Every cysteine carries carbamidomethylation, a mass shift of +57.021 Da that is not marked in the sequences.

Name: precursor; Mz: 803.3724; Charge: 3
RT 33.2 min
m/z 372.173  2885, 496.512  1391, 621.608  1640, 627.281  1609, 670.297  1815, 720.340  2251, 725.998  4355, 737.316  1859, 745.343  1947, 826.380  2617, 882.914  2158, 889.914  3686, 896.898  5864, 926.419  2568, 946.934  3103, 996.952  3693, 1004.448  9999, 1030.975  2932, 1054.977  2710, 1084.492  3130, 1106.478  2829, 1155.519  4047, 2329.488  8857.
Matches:
1. LADTPCVVVTSKFGWSANM[Oxidation]ER with an aluminium ion in place of three protons (+23.958 Da); the site is not settled, probability 40%
2. other, probability 60%
Identified fragments:
m/z 826.380: y_14++
m/z 1004.448: y_17++ +PCV
m/z 1054.977: y_18++ +T
m/z 946.934: y_16-H2O++

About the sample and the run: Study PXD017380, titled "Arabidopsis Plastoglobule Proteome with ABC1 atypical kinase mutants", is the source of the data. Species: Arabidopsis thaliana. Experimental condition: strain: Col-0; time: 2.5 weeks growth; medium: soil, 16 hour photoperiod. Protein digestion was performed with trypsin. The mass spectrometer was Q Exactive.